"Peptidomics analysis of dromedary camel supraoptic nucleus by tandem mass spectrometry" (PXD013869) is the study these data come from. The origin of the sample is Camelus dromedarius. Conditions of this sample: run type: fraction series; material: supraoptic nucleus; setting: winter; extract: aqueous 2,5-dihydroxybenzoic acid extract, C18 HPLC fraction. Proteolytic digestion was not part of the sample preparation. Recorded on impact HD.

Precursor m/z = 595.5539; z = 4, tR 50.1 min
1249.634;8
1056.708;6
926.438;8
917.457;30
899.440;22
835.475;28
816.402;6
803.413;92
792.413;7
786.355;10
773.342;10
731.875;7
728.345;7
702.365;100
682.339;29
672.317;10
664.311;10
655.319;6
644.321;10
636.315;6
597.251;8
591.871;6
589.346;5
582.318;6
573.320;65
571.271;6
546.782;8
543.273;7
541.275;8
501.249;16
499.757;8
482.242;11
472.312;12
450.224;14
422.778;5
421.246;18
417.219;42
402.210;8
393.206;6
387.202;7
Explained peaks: 417.219: y(4) | 573.320: y(5) | 702.365: y(6) | 803.413: y(7) | 402.210: y(7)++ | 917.457: y(8) | 644.321: y(12)++ | 501.249: b(4) | 664.311: b(5) | 792.413: b(6) | 546.782: b(9)++ | 682.339: b(12)++ | 731.875: b(13)++ | 393.206: y(7)-H2O++ | 899.440: y(8)-H2O | 450.224: y(8)-H2O++ | 499.757: y(9)-H2O++ | 636.315: a(5) | 387.202: internal-TER
Matches: {"IYSHYKQATVGDVNTERPGML": "very high"}
Precursor error: +7.4 ppm; Bonds covered: 10 of 20; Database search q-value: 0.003; Protein match: Acyl-CoA-binding protein (Cadr_000006694, A0A5N4E7I5); Position in protein: 28-48; Protein's organism: Camelus dromedarius; Order not shown by the fragments: I1-H4, Q7-T9, V10-D12, P18-L21